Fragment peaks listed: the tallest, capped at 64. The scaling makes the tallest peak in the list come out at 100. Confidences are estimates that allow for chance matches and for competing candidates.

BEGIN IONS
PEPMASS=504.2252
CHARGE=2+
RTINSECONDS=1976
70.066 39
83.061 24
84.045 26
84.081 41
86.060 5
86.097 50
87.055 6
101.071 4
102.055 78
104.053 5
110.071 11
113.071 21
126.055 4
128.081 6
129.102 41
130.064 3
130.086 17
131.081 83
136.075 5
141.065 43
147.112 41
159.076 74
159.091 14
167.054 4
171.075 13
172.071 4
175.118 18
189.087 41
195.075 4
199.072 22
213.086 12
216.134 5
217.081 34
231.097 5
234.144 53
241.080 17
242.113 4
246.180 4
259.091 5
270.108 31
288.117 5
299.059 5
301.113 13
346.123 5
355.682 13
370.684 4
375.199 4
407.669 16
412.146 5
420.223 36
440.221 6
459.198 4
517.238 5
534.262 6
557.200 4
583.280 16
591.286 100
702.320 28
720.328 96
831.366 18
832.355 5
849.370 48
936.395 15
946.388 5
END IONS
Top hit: ASEEGNWSK
Confidence: almost certain, 99%
Modified residues: none | Chemical formula: C42H62N12O17 | Calculated mass: 1006.4356 Da | Error: +0.3 ppm | Intensity explained: 77% | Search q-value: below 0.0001 | Source protein: Methionine--tRNA ligase, cytoplasmic (MES1, P00958) | Residues: 400-408
Annotation: 84.045: imm(E-H2O); 84.081: imm(K-NH3); 87.055: imm(N); 102.055: imm(E); 129.102: y1-H2O; 130.086: y1-NH3; 131.081: a2; 141.065: b2-H2O; 147.112: y1; 159.076: b2; 159.091: imm(W); 172.071: internal GN; 189.087: internal SE-CO; 199.072: internal SE-H2O; 216.134: y2-H2O; 217.081: internal SE; 231.097: internal EE-CO; 234.144: y2; 241.080: internal EE-H2O; 259.091: internal EE; 270.108: b3-H2O; 288.117: b3; 301.113: internal EGN; 346.123: internal SEE; 420.223: y3; 517.238: y4-NH3; 534.262: y4; 591.286: y5; 702.320: y6-H2O; 720.328: y6; 831.366: y7-H2O; 849.370: y7; 936.395: y8

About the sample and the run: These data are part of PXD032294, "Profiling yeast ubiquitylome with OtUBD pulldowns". Sample: Saccharomyces cerevisiae. Experimental condition: material: whole cell lysate, affinity pulldown eluate; medium: YPD; time: mid-exponential phase. Proteins were cut into peptides with trypsin. Instrument = Q Exactive.